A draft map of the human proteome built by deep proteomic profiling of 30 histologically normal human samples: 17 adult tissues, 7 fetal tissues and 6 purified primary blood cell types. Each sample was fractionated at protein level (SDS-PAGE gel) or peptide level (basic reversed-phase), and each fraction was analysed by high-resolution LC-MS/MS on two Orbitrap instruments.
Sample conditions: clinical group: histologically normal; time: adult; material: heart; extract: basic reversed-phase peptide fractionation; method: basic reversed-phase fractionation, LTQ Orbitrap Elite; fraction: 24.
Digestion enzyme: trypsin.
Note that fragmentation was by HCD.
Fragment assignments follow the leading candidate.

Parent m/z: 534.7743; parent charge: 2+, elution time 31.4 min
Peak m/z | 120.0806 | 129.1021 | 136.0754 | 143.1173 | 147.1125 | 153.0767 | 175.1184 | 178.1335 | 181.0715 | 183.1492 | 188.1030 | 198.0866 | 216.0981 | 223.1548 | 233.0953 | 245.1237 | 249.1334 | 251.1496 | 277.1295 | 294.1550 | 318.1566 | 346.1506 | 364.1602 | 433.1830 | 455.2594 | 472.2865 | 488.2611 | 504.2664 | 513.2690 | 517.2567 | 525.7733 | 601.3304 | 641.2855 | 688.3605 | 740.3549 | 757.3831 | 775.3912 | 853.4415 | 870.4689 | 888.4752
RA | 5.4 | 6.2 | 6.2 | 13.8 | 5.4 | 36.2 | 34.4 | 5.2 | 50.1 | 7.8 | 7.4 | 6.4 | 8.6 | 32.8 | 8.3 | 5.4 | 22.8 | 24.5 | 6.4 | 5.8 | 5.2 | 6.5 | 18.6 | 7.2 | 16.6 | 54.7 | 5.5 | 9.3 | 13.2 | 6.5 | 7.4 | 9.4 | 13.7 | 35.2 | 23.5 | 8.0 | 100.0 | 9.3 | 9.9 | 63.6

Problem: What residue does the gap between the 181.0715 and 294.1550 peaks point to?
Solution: It works out to 113.0835, which fits leucine or isoleucine (L/I) (residue mass 113.0841).

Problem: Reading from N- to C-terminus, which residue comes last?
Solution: Arginine (R)

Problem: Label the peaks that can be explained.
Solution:
- 175.12: y1 +R
- 472.29: y4 +PLS
- 601.33: y5 +E
- 688.36: y6 +S
- 775.39: y7 +S
- 888.48: y8 +L
- 181.07: b1 +[Carbamyl]-H
- 294.16: b2 +L
- 245.12: y2-NH3
- 455.26: y4-NH3
- 757.38: y7-H2O
- 870.47: y8-H2O
- 153.08: a1
- 525.77: precursor-H2O^2

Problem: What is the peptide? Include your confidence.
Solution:
* [Carbamyl]-HLSSEPLSR | high

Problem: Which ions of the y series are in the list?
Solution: y1, y4, y5, y6, y7 and y8.

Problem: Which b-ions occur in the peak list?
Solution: b1 and b2.

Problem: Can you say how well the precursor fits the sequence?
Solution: Expected m/z 534.7753; deviation -1.8 ppm.